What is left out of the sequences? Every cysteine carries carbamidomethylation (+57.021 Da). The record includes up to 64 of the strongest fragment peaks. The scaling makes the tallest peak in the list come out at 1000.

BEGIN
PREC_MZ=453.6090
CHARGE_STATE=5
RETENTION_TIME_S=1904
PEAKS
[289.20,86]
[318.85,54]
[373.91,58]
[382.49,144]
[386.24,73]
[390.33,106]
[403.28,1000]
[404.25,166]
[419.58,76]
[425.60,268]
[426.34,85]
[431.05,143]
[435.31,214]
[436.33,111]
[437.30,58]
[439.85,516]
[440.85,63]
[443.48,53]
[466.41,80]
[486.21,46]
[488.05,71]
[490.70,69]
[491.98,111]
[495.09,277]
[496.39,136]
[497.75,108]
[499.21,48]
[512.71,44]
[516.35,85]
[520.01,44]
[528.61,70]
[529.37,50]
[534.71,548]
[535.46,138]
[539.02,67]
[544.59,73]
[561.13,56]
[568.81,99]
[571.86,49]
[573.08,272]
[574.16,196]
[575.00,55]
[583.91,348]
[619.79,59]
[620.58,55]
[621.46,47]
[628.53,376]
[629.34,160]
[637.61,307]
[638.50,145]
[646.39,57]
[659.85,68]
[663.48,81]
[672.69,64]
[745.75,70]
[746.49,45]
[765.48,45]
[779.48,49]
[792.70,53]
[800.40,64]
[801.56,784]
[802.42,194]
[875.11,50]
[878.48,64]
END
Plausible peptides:
1. LGEHNIDVLEGNEQFINAAK with an iron(III) ion in place of three protons (+52.911 Da); the site is not settled, probability 90%
Species: Sus scrofa | Precursor neutral mass: 2263.009 Da
Fragment ions:
289.20	y3
386.24	y4-NH3
390.33	b7^2
403.28	y4
404.25	y4 iso1
439.85	b8^2
496.39	b9^2
516.35	y5
573.08	y10^2
637.61	y11^2 or b12-H2O^2
663.48	y6
779.48	b7
801.56	b14^2
878.48	b8

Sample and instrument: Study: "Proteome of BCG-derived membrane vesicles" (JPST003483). Sample species: Mycobacterium tuberculosis variant bovis BCG. Sample details: strain: BCG; material: membrane vesicles; extract: SDS-PAGE in-gel tryptic digest. Peptides were produced with trypsin as the protease. These spectra were measured on LTQ Orbitrap Velos Pro. Expect fragment mass errors of up to 0.5 m/z.